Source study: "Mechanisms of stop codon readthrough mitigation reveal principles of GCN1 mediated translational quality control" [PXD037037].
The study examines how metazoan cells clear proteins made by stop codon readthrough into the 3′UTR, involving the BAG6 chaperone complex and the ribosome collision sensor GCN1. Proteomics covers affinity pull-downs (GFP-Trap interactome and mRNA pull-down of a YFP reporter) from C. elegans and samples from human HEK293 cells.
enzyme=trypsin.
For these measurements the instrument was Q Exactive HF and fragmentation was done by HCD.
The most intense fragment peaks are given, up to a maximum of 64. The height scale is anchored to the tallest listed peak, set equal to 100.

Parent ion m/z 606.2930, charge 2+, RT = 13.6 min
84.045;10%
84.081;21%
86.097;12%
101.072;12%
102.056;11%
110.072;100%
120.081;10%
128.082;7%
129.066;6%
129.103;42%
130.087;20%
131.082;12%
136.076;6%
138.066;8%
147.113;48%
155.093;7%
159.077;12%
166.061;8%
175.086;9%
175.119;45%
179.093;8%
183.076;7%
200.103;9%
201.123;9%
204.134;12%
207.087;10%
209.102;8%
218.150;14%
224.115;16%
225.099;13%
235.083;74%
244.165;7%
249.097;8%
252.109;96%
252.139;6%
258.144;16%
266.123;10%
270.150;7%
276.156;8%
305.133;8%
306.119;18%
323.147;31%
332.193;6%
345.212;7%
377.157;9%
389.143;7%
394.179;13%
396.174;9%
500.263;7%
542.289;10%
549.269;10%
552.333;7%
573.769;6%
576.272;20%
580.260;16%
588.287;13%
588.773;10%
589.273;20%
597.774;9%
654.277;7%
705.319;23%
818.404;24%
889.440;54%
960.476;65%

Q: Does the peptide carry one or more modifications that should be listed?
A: Nope.

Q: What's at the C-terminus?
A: Arginine, written R.

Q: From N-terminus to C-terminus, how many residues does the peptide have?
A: The peptide has 11 residues.

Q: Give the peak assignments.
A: 110.072 (Imm-H) | 252.109 (b2) | 235.083 (b2-NH3) | 960.476 (y9) | 889.440 (y8) | 175.119 (y1) | 323.147 (b3) | 818.404 (y7) | 705.319 (y6) | 576.272 (y5) | 306.119 (b3-NH3) | 224.115 (a2) | 394.179 (b4) | 86.097 (Imm-L/I) | 101.072 (Imm-Q) | 102.056 (Imm-E) | 549.269 (y10(2+)) | 84.045 (Imm-E-H2O) | 377.157 (b4-NH3) | 200.103 (AQ internal) | 597.774 (parent-NH3(2+)) | 209.102 (HA internal) | 305.133 (b3-H2O)

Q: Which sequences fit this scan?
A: NHAAIEAQSDR, 0.99

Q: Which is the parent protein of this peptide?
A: Ankyrin repeat and KH domain-containing protein mask-1 (mask-1, Q21920, Caenorhabditis elegans), residues 1290 to 1300.

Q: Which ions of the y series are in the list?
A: y1, y5, y6, y7, y8, y9 and y10.

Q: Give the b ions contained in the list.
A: b2, b3 and b4.

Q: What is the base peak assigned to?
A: Peak m/z 110.072 -> Imm-H: the immonium ion of histidine.